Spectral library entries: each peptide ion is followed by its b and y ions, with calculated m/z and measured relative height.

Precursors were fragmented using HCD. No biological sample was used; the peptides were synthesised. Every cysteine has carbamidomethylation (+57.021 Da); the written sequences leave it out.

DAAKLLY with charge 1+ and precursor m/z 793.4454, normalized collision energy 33
    182.081 20 <y1>
    187.071 210 <b2>
    258.108 190 <b3>
    295.165 40 <y2>
    386.203 360 <b4>
    499.287 1000 <b5>
    536.344 110 <y4>
    607.381 20 <y5>
    612.372 320 <b6>

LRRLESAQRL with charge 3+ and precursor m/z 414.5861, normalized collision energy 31
    132.102 333 <y1>
    213.650 500 <b3 2+>
    334.714 667 <b5 2+>
    413.748 333 <b7 2+>
    416.262 500 <y3>
    477.778 667 <b8 2+>
    486.783 667 <y8 2+>
    487.299 833 <y4>
    574.331 1000 <y5>
    703.373 167 <y6>

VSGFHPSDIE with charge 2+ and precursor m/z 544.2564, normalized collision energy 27
    148.060 860 <y1>
    187.108 230 <b2>
    261.145 140 <y2>
    414.188 110 <b8 2+>
    528.257 280 <b5>
    560.256 260 <y5>
    827.368 1000 <b8>
    901.405 530 <y8>
    940.452 770 <b9>
    988.437 710 <y9>

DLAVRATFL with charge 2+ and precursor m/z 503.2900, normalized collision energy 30
    132.102 200 <y1>
    229.118 400 <b2>
    279.170 160 <y2>
    300.155 120 <b3>
    555.325 30 <b5>
    607.356 150 <y5>
    626.362 30 <b6>
    706.425 330 <y6>
    727.410 220 <b7>
    777.462 1000 <y7>
    874.478 220 <b8>

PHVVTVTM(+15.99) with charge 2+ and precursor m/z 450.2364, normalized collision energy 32
    166.053 1000 <y1>
    235.119 820 <b2>
    267.101 660 <y2>
    334.187 320 <b3>
    366.169 20 <y3>
    433.256 170 <b4>
    534.303 160 <b5>
    633.372 70 <b6>
    734.420 30 <b7>

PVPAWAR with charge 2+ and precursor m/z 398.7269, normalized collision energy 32
    175.119 90 <y1>
    197.128 120 <b2>
    246.156 30 <y2>
    300.666 190 <y5 2+>
    432.235 150 <y3>
    503.272 210 <y4>
    600.325 1000 <y5>
    699.394 30 <y6>

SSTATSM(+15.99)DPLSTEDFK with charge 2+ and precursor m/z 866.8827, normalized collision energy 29
    147.113 120 <y1>
    175.071 30 <b2>
    276.119 120 <b3>
    294.181 270 <y2>
    347.156 70 <b4>
    409.208 150 <y3>
    448.204 100 <b5>
    538.251 140 <y4>
    599.768 20 <y10 2+>
    639.298 240 <y5>
    643.284 160 <y11 2+>
    682.271 20 <b7>
    693.808 50 <y12 2+>
    726.330 400 <y6>
    729.327 50 <y13 2+>
    779.851 20 <y14 2+>
    797.298 30 <b8>
    839.415 60 <y7>
    936.467 1000 <y8>
    1051.494 440 <y9>
    1094.467 20 <b11>
    1198.530 220 <y10>
    1285.562 530 <y11>
    1386.609 370 <y12>
    1457.646 70 <y13>

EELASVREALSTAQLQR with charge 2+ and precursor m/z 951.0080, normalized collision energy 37
    175.119 980 <y1>
    259.092 980 <b2>
    303.178 200 <y2>
    372.177 380 <b3>
    416.262 160 <y3>
    443.214 80 <b4>
    493.251 70 <b9 2+>
    530.246 50 <b5>
    544.320 70 <y4>
    615.357 210 <y5>
    636.855 60 <y11 2+>
    686.389 80 <y12 2+>
    716.405 230 <y6>
    729.905 160 <y13 2+>
    785.415 200 <b7>
    803.437 500 <y7>
    821.965 1000 <y15 2+>
    886.487 570 <y16 2+>
    914.458 120 <b8>
    916.521 400 <y8>
    985.495 170 <b9>
    987.558 600 <y9>
    1098.579 330 <b10>
    1116.601 810 <y10>
    1185.611 150 <b11>
    1286.659 140 <b12>
    1357.696 320 <b13>
    1485.754 320 <b14>
    1598.838 140 <b15>
    1726.897 160 <b16>

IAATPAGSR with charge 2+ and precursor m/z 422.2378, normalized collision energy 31
    175.119 40 <y1>
    185.128 550 <b2>
    244.135 280 <y5 2+>
    256.166 180 <b3>
    294.659 30 <y6 2+>
    319.172 40 <y3>
    330.177 10 <y7 2+>
    357.213 40 <b4>
    390.210 80 <y4>
    487.262 1000 <y5>
    588.310 220 <y6>
    659.347 840 <y7>
    730.384 470 <y8>

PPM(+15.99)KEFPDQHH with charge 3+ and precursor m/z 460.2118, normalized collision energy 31
    156.077 1000 <y1>
    293.136 80 <y2>
    300.147 50 <b5 2+>
    317.141 410 <y5 2+>
    373.681 120 <b6 2+>
    390.675 40 <y6 2+>
    421.194 100 <y3>
    422.207 50 <b7 2+>
    470.243 50 <b4>
    479.721 40 <b8 2+>
    536.221 200 <y4>
    592.761 30 <y9 2+>
    599.286 110 <b5>
    612.279 100 <b10 2+>
    633.274 420 <y5>
    641.288 280 <y10 2+>
    746.354 80 <b6>
    780.342 90 <y6>
    909.385 40 <y7>
    958.434 20 <b8>
    1037.480 40 <y8>
    1086.492 40 <b9>

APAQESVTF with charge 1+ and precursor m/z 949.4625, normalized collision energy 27
    169.097 160 <b2>
    240.134 90 <b3>
    267.134 80 <y2>
    368.193 570 <b4>
    497.235 930 <b5>
    582.277 30 <y5>
    584.267 490 <b6>
    683.336 1000 <b7>
    710.336 110 <y6>
    781.373 20 <y7>
    784.384 410 <b8>
    878.425 140 <y8>

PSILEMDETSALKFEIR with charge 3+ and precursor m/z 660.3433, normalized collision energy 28
    175.119 86 <y1>
    185.092 343 <b2>
    288.203 171 <y2>
    298.176 286 <b3>
    403.250 57 <y6 2+>
    411.260 86 <b4>
    532.809 57 <y9 2+>
    540.303 86 <b5>
    564.314 143 <y4>
    597.330 114 <y10 2+>
    654.843 143 <y11 2+>
    692.409 143 <y5>
    720.364 371 <y12 2+>
    784.885 743 <y13 2+>
    786.370 57 <b7>
    805.493 86 <y6>
    841.427 1000 <y14 2+>
    846.413 57 <b15 2+>
    897.969 543 <y15 2+>
    941.485 571 <y16 2+>
    963.562 86 <y8>
    1064.610 57 <y9>